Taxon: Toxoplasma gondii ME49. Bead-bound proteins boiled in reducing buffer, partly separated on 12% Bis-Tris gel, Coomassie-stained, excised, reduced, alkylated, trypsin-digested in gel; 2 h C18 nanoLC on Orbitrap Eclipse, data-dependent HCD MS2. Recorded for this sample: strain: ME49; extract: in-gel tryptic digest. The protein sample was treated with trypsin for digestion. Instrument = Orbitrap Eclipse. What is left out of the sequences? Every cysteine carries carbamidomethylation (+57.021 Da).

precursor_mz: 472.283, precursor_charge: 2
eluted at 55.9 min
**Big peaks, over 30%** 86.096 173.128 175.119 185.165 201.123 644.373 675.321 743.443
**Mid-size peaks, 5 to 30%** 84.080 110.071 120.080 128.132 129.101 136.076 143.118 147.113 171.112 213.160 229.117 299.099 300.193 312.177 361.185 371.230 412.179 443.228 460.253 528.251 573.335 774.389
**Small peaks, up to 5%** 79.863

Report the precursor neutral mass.
With 1.00728 as the proton mass, (m/z − 1.00728) × 2 = 942.551 Da.

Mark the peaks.
m/z 175.12: y1 +R
m/z 361.19: y3 +GE
m/z 460.25: y4 +V
m/z 573.34: y5 +L
m/z 644.37: y6 +A
m/z 743.44: y7 +V
m/z 201.12: b2 +SL
m/z 300.19: b3 +V
m/z 371.23: b4 +A
m/z 443.23: y4-NH3
m/z 173.13: a2
m/z 143.12: int. VA-CO
m/z 171.11: int. VA
m/z 185.17: int. LV-CO
m/z 213.16: int. LV
m/z 86.10: immonium L/I

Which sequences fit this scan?
SLVALVGER
ID confidence: very strong, 99%

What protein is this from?
WD domain, G-beta repeat-containing protein (TGME49_214200, S8ET28), residues 643 to 651.

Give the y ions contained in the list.
y1, y3, y4, y5, y6 and y7.

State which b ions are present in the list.
b2, b3 and b4.

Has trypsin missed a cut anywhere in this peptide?
No.